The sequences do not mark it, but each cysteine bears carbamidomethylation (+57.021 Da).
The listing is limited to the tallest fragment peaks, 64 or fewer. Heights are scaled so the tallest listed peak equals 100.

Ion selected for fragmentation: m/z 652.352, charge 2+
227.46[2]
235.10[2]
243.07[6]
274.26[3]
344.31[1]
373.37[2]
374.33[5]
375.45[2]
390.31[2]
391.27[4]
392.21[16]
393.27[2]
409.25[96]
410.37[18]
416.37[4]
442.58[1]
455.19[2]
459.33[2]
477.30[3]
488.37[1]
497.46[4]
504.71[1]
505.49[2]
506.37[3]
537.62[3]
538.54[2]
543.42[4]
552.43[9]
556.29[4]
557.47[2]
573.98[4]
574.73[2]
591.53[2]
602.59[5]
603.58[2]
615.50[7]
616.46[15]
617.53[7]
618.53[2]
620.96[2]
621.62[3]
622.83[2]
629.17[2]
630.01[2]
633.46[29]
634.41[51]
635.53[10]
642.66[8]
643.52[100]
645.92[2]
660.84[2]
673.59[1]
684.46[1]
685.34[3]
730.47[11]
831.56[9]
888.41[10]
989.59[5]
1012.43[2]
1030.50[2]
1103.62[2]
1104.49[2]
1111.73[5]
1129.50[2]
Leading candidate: VTNTGTGAQVTVR, 70% / VTNTGTGANTIVR, 20%
The evidence is split between these peptides.
Measured neutral mass: 1302.689 Da
Identified fragments under the best match:
  274.26 y2
  602.59 y5
  730.47 y7
  831.56 y8
  888.41 y9
  989.59 y10
  1103.62 y11
  552.43 y11++
  1030.50 b11
  556.29 b6-H2O
  685.34 b8-NH3
  1012.43 b11-H2O
  1111.73 b12-H2O
  643.52 precursor-H2O++
  557.47 b6-H2O isotope
  603.58 y5 isotope

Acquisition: Sample details: organism: Glycine max (soybean). The digestion used trypsin. Run on LTQ Orbitrap. MS2 resolution: low (0.5 m/z tolerance).